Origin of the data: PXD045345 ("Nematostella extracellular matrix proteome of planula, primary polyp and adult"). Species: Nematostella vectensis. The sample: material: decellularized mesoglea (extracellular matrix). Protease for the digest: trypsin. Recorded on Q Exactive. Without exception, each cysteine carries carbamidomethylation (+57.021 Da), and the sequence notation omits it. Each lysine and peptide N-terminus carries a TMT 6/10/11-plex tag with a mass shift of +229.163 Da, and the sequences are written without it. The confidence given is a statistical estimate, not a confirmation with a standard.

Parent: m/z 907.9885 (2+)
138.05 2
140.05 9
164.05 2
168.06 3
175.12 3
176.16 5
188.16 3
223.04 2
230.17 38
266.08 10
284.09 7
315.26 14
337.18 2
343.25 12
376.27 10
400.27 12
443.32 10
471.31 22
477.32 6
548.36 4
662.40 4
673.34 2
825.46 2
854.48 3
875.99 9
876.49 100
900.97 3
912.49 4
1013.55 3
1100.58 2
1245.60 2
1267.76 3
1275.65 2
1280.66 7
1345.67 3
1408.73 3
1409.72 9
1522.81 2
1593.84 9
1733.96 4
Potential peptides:
  IGAPM(ox)STSYNATK (0.99)
Chemical formula: C73[13C]8H133N17[15N]2O25S
Theoretical neutral mass: 1813.9650 Da
Share of listed intensity explained: 46%
Bonds covered: 11 of 12
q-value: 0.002
From protein: Dehydrogenase/reductase SDR family member 7 (NEMVEDRAFT_v1g99227, A7RZW0)
Residues: 189-201
Order taken from the database: P4-M5
Assignments:
138.05 2 ?
140.05 9 ?
164.05 2 ?
168.06 3 ?
175.12 3 ?
176.16 5 ?
188.16 3 ?
223.04 2 ?
230.17 38 intact tag
266.08 10 ?
284.09 7 ?
315.26 14 a1
337.18 2 ?
343.25 12 b1
376.27 10 y1
400.27 12 b2
443.32 10 a3
471.31 22 b3
477.32 6 y2
548.36 4 y3
662.40 4 y4
673.34 2 ?
825.46 2 y5
854.48 3 ?
875.99 9 precursor-64^2+
876.49 100 ?
900.97 3 ?
912.49 4 y6
1013.55 3 y7
1100.58 2 y8
1245.60 2 ?
1267.76 3 ?
1275.65 2 ?
1280.66 7 y10-64
1345.67 3 ?
1408.73 3 y12-64
1409.72 9 ?
1522.81 2 ?
1593.84 9 ?
1733.96 4 ?